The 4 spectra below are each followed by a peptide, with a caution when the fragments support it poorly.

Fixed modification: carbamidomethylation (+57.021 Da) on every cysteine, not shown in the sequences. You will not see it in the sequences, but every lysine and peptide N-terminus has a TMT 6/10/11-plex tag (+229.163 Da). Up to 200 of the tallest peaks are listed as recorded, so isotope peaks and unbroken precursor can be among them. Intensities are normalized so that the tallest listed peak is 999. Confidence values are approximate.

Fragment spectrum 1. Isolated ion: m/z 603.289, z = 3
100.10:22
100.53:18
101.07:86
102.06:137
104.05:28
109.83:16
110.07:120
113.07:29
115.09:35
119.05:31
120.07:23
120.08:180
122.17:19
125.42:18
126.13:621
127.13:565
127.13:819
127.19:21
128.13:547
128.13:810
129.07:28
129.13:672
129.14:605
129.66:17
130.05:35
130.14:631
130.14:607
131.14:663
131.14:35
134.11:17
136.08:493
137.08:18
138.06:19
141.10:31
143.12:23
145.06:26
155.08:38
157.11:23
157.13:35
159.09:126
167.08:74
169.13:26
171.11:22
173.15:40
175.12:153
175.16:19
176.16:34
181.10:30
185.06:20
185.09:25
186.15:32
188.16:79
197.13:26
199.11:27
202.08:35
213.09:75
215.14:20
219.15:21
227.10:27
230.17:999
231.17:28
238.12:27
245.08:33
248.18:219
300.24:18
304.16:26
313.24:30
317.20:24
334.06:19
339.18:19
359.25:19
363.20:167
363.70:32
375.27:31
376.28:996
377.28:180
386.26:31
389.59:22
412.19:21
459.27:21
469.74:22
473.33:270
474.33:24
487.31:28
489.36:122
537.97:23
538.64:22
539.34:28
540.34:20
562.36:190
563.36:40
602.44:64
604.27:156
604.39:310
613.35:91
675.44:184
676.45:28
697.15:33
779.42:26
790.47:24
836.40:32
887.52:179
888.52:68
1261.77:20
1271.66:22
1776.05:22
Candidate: SS(+79.97)RGGS(+79.97)PDLWK - 90%; or S(+79.97)SRGGS(+79.97)PDLWK - 5%
Annotation for the first candidate: tag reporter at 126.13 | tag reporter at 127.13 | tag reporter at 127.13 | tag reporter at 128.13 | tag reporter at 128.13 | tag reporter at 129.13 | tag reporter at 129.14 | tag reporter at 130.14 | tag reporter at 130.14 | tag reporter at 131.14 | tag reporter at 131.14 | imm W at 159.09 | tag ion at 230.17 | tag ion M+1 at 231.17 | b1 at 317.20 | y1-17 at 359.25 | y1 at 376.28 | y1 M+1 at 377.28 | b6-98(2+) at 412.19 | y2 at 562.36 | y2 M+1 at 563.36 | y3 at 675.44 | y3 M+1 at 676.45 | y4 at 790.47 | y5 at 887.52 | y5 M+1 at 888.52

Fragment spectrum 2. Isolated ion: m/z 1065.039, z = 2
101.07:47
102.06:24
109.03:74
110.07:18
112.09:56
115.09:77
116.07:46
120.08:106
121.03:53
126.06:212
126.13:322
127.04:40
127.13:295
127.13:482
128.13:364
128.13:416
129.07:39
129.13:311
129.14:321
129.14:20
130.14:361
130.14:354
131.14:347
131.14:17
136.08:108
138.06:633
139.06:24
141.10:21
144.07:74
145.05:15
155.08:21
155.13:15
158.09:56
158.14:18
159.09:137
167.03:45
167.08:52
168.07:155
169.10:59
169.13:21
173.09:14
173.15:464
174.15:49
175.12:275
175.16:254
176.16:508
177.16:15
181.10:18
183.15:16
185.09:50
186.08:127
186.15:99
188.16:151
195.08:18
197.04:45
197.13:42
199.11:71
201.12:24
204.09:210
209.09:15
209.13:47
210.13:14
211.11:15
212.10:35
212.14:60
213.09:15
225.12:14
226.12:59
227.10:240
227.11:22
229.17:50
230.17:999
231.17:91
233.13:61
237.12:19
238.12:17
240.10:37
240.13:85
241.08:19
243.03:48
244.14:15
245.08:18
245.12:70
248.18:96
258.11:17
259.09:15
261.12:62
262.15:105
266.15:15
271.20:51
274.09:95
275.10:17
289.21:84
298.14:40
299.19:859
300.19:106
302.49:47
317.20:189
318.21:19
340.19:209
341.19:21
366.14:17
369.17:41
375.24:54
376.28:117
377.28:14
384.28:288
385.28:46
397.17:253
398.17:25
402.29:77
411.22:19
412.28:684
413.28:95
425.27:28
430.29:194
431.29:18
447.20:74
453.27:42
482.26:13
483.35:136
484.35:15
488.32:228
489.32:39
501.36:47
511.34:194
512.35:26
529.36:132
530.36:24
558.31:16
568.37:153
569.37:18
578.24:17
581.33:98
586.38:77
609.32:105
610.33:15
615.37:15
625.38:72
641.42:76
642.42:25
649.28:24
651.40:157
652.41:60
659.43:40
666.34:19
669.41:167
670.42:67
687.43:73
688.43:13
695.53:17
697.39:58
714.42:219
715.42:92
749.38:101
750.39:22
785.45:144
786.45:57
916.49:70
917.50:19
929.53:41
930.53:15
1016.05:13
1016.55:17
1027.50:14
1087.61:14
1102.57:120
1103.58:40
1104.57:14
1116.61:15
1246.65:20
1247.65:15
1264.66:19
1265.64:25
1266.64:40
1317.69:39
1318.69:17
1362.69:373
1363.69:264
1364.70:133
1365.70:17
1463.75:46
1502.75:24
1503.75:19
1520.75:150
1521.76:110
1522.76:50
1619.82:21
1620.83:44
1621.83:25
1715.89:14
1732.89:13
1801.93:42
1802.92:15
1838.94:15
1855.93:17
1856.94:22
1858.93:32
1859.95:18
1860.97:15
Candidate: S(+79.97)LVGTPYWMAPELISR - 99%
Annotation: imm E at 102.06 | imm R-17 at 112.09 | tag reporter at 126.13 | tag reporter at 127.13 | tag reporter at 127.13 | tag reporter at 128.13 | tag reporter at 128.13 | tag reporter at 129.13 | tag reporter at 129.14 | tag reporter at 129.14 | tag reporter at 130.14 | tag reporter at 130.14 | tag reporter at 131.14 | tag reporter at 131.14 | imm Y at 136.08 | y1-17 at 158.09 | imm W at 159.09 | y1 at 175.12 | tag ion at 230.17 | tag ion M+1 at 231.17 | y2-18 at 244.14 | y2-17 at 245.12 | y2 at 262.15 | APE internal at 298.14 | PEL internal at 340.19 | PEL internal M+1 at 341.19 | a1 at 369.17 | y3 at 375.24 | b1 at 397.17 | b1 M+1 at 398.17 | APEL internal at 411.22 | b2-98 at 412.28 | b2-98 M+1 at 413.28 | PYW internal at 447.20 | PELI internal at 453.27 | a2 at 482.26 | y4 at 488.32 | y4 M+1 at 489.32 | b3-98 at 511.34 | b3-98 M+1 at 512.35 | b4-98 at 568.37 | b4-98 M+1 at 569.37 | PYWM internal at 578.24 | a3 at 581.33 | b3 at 609.32 | b3 M+1 at 610.33 | PYWMA internal at 649.28 | b4 at 666.34 | b5-98 at 669.41 | b5-98 M+1 at 670.42 | y6-17 at 697.39 | y6 at 714.42 | y6 M+1 at 715.42 | b5-18 at 749.38 | b5-18 M+1 at 750.39 | y7 at 785.45 | y7 M+1 at 786.45 | y8 at 916.49 | y8 M+1 at 917.50 | b7-98 at 929.53 | b7-98 M+1 at 930.53 | precursor-98(2+) at 1016.05 | precursor-98(2+) M+1 at 1016.55 | y9 at 1102.57 | y9 M+1 at 1103.58 | y9 M+2 at 1104.57 | b9-98 at 1246.65 | b9-98 M+1 at 1247.65 | y10 at 1265.64 | b10-98 at 1317.69 | b10-98 M+1 at 1318.69 | y11 at 1362.69 | y11 M+1 at 1363.69 | y11 M+2 at 1364.70 | y11 M+3 at 1365.70 | y12 at 1463.75 | y13-18 at 1502.75 | y13-18 M+1 at 1503.75 | y13 at 1520.75 | y13 M+1 at 1521.76 | y13 M+2 at 1522.76 | y14 at 1619.82 | y15-17 at 1715.89

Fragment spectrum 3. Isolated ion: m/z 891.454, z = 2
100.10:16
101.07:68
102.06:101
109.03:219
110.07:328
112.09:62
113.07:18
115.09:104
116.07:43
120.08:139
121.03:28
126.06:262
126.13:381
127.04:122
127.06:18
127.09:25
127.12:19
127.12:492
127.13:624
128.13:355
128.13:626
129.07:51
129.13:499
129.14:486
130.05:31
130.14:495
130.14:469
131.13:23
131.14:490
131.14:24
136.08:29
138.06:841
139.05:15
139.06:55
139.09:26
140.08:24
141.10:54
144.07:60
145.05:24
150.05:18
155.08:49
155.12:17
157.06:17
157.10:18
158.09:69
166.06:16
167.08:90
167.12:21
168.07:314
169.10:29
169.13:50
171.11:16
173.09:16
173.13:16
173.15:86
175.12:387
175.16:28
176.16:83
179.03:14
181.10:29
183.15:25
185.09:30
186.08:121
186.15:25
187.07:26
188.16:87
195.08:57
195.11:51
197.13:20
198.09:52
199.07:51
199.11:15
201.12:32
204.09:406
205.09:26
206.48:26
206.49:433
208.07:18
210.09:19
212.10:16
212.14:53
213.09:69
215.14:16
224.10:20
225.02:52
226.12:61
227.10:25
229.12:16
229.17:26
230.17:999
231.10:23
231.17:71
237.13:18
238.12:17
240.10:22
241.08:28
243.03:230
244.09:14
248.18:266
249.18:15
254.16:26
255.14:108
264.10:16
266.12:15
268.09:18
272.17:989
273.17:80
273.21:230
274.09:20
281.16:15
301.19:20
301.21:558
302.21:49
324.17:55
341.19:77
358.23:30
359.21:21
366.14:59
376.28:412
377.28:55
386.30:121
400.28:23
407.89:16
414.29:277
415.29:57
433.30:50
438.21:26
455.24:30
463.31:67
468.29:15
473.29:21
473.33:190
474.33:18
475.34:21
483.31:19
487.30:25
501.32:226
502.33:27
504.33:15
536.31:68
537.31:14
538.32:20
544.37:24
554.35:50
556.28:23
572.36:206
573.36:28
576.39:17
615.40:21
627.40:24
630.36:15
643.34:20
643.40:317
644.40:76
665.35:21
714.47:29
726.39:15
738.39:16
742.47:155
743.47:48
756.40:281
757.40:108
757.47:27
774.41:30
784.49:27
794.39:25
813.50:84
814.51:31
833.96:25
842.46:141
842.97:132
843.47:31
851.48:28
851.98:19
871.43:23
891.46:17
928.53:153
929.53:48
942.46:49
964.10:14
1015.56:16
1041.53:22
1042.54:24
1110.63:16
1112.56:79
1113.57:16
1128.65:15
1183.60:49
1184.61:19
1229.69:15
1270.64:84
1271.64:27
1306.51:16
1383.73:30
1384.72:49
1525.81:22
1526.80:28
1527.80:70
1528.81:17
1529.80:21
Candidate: ALSAAVADSLTNS(+79.97)PR - 98%
Annotation: imm R-17 at 112.09 | tag reporter at 126.13 | tag reporter at 127.12 | tag reporter at 127.12 | tag reporter at 127.13 | tag reporter at 128.13 | tag reporter at 128.13 | tag reporter at 129.13 | tag reporter at 129.14 | tag reporter at 130.14 | tag reporter at 130.14 | tag reporter at 131.13 | tag reporter at 131.14 | tag reporter at 131.14 | y1-17 at 158.09 | AV internal at 171.11 | LS-28 internal at 173.13 | y1 at 175.12 | AD internal at 187.07 | LT-18 internal at 197.13 | LS internal at 201.12 | LT internal at 215.14 | tag ion at 230.17 | tag ion M+1 at 231.17 | y2-18 at 254.16 | y2-17 at 255.14 | y2 at 272.17 | y2 M+1 at 273.17 | a1 at 273.21 | b1 at 301.21 | b1 M+1 at 302.21 | y3-98 at 341.19 | a2 at 386.30 | b2 at 414.29 | b2 M+1 at 415.29 | y4-98 at 455.24 | a3 at 473.33 | a3 M+1 at 474.33 | b3-18 at 483.31 | b3 at 501.32 | b3 M+1 at 502.33 | a4 at 544.37 | b4-18 at 554.35 | y5-98 at 556.28 | b4 at 572.36 | b4 M+1 at 573.36 | a5 at 615.40 | b5 at 643.40 | b5 M+1 at 644.40 | a6 at 714.47 | b6 at 742.47 | b6 M+1 at 743.47 | y7-98 at 756.40 | y7-98 M+1 at 757.40 | b7 at 813.50 | b7 M+1 at 814.51 | precursor-98(2+) at 842.46 | precursor-98(2+) M+1 at 842.97 | precursor-98(2+) M+2 at 843.47 | y8-98 at 871.43 | precursor(2+) at 891.46 | b8 at 928.53 | b8 M+1 at 929.53 | y9-98 at 942.46 | b9 at 1015.56 | y10-98 at 1041.53 | y10-98 M+1 at 1042.54 | b10-18 at 1110.63 | y11-98 at 1112.56 | y11-98 M+1 at 1113.57 | b10 at 1128.65 | y12-98 at 1183.60 | y12-98 M+1 at 1184.61 | b11 at 1229.69 | y13-98 at 1270.64 | y13-98 M+1 at 1271.64 | y14-98 at 1383.73 | y14-98 M+1 at 1384.72

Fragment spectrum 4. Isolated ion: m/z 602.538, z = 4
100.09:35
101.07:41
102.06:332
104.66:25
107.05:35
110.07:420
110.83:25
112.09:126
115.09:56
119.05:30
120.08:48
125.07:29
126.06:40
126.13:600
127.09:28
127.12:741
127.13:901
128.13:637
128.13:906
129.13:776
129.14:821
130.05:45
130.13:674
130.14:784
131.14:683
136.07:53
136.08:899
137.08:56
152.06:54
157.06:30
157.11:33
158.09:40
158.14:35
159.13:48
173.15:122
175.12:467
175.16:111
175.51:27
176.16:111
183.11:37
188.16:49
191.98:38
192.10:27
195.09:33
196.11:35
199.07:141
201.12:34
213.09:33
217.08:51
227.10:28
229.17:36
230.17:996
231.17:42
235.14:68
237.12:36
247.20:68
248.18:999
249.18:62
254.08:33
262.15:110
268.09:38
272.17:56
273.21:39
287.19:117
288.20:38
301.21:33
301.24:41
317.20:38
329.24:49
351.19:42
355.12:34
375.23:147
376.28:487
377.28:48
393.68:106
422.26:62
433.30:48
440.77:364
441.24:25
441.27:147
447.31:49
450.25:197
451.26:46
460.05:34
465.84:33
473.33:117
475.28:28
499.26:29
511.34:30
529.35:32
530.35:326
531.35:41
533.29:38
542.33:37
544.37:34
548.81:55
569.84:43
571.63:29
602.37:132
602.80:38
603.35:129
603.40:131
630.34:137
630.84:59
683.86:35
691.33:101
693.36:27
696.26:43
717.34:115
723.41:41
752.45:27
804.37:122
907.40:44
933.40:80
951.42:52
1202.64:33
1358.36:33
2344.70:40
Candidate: GYTSDS(+79.97)EVYTDHGRPGK - 40%; or GYTS(+79.97)DSEVYTDHGRPGK - 30%; or GYT(+79.97)SDSEVYTDHGRPGK - 25%
Annotation for the first candidate: imm E at 102.06 | imm H at 110.07 | imm R-17 at 112.09 | tag reporter at 126.13 | tag reporter at 127.12 | tag reporter at 127.13 | tag reporter at 128.13 | tag reporter at 128.13 | tag reporter at 129.13 | tag reporter at 129.14 | tag reporter at 130.13 | tag reporter at 130.14 | tag reporter at 131.14 | imm Y at 136.08 | imm Y M+1 at 137.08 | tag ion at 230.17 | tag ion M+1 at 231.17 | b1 at 287.19 | HGR internal at 351.19 | y1 at 376.28 | y1 M+1 at 377.28 | a2 at 422.26 | y2 at 433.30 | y6(2+) at 440.77 | y6(2+) M+1 at 441.27 | b2 at 450.25 | b2 M+1 at 451.26 | y3 at 530.35 | y3 M+1 at 531.35 | b3-18 at 533.29 | y8(2+) at 548.81 | y9(2+) at 630.34 | y9(2+) M+1 at 630.84 | b7-98 at 951.42

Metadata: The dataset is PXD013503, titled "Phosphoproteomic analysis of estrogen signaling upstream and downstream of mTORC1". The sample was obtained from Homo sapiens. Tandem mass spectra were obtained on Q Exactive.